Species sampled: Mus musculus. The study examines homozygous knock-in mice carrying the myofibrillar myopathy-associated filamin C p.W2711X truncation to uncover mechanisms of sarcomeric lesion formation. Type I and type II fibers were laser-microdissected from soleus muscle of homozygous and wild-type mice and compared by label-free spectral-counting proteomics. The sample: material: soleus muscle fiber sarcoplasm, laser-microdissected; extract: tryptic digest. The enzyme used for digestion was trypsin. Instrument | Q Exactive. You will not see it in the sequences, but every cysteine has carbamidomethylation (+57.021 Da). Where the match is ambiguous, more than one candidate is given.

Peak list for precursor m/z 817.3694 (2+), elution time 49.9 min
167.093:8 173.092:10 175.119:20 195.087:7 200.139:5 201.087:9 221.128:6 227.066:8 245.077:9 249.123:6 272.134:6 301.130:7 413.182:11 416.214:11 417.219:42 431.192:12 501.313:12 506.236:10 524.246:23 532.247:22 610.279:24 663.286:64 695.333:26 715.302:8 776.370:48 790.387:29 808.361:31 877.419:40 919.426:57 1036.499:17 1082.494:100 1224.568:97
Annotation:
  175.119 y1
  501.313 y4
  790.387 y6
  919.426 y7
  1082.494 y8
  610.279 y9 2+
  695.333 y11 2+
  245.077 b2
  715.302 b6
  272.134 y2-NH3
  227.066 b2-H2O
  808.361 p-H2O 2+
  167.093 int(GH-CO)
  195.087 int(GH)
  301.130 int(HY)
Leading candidate: EDLGHYECELVNR
Posterior probability: 99%
Alternative assignments: none close
Modifications: only the fixed ones
Molecular formula: C68H104N20O25S
Monoisotopic mass: 1632.7202 Da
Error: +2.5 ppm
Share of listed intensity explained: 45%
Cleavages seen: 7 of 12
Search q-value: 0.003
Precursor neutral mass: 1632.724 Da
Residues the ladder does not order: E1-D2, L3-G4, C8-E9, L10-N12